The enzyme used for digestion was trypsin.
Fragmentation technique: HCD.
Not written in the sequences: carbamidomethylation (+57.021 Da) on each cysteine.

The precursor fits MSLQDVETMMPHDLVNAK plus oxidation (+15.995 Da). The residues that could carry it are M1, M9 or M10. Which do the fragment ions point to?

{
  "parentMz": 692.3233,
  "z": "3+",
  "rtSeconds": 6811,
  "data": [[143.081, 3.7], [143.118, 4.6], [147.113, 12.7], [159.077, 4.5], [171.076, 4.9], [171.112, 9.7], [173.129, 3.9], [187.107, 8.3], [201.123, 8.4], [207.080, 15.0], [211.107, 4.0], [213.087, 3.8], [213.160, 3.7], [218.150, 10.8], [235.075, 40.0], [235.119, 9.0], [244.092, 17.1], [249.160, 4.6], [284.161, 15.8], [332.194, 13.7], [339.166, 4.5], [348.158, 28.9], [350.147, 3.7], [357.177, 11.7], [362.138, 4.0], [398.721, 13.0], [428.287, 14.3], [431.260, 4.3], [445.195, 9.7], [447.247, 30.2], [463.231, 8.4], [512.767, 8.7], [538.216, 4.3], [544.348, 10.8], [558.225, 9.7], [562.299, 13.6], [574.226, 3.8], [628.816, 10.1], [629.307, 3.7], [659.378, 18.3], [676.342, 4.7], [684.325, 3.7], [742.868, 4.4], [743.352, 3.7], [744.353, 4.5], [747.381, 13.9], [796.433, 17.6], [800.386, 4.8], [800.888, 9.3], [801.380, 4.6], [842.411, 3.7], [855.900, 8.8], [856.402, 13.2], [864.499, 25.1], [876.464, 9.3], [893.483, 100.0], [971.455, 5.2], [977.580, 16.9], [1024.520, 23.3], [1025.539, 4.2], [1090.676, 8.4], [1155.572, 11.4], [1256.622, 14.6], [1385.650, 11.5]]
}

b2 at 235.075, b3 at 348.158 and y11 at 1256.622 can be explained by M1 but not by M9. What is seen for b2 at 235.075, b3 at 348.158 and y9 at 1024.520 fits M1 and does not fit M10. site: M1 | peptide: M[Oxidation]SLQDVETMMPHDLVNAK.

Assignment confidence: 0.99
Peaks accounted for:
893.48	y8
235.08	b2
447.25	y8^2
348.16	b3
1024.52	y9
659.38	y6
796.43	y7
244.09	int(QD)
284.16	b3-CH4SO
207.08	a2
1256.62	y11
332.19	y3
562.30	int(PHDLV)
856.40	b8-CH4SO
398.72	y7^2
147.11	y1
357.18	int(LQD)
1385.65	y12
1155.57	y10
218.15	y2
544.35	y5
628.82	y11^2
445.20	int(DVET)
800.89	y14^2 13C
876.46	y8-NH3
235.12	int(PH)
855.90	y15-NH3^2
512.77	y9^2
463.23	int(PHDL)
201.12	y2-NH3
171.08	b2-CH4SO
800.39	y14^2
676.34	int(PHDLVN)
742.87	y13^2
431.26	y4
362.14	int(ETM)
574.23	b5-NH3
684.33	y12-H2O^2
350.15	int(PHD)
213.16	int(LV)